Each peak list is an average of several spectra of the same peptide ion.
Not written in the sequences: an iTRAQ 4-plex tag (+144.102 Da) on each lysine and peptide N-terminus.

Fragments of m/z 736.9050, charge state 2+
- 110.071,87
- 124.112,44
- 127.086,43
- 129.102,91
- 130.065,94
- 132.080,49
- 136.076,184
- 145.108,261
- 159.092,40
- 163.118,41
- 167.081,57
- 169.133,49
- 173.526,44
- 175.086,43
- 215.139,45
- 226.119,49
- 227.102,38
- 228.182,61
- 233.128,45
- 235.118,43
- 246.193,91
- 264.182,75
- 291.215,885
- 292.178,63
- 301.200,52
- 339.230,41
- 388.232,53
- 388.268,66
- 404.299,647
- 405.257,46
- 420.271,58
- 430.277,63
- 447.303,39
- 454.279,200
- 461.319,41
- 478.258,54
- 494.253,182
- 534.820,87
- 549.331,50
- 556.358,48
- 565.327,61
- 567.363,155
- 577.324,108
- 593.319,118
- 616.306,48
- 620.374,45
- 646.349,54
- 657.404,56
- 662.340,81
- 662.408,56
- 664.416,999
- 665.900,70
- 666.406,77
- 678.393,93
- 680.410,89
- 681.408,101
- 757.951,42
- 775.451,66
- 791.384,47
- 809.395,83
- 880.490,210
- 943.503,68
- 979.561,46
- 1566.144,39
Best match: FW(ox)VSEPYLK 99%
PTMs: oxidation on W2 | Share of listed intensity explained: 60% | Backbone bonds with an ion: 7 of 8 | Residues the ladder does not order: S4-E5
Peak identities: 291.215 -> y_1 +K, 404.299 -> y_2 +L, 567.363 -> y_3 +Y, 664.416 -> y_4 +P, 880.490 -> y_6 +SE, 979.561 -> y_7 +V, 292.178 -> b_1 +F, 494.253 -> b_2 +W(ox), 593.319 -> b_3 +V, 809.395 -> b_5 +SE, 775.451 -> y_5-H2O, 662.340 -> b_4-H2O, 791.384 -> b_5-H2O, 264.182 -> a_1, 565.327 -> a_3, 227.102 -> internal EP, 136.076 -> immonium Y, 159.092 -> immonium W, 145.108 -> cleaved tag

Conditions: Sample source (organism): Plasmodium falciparum. Fragmentation was carried out by HCD.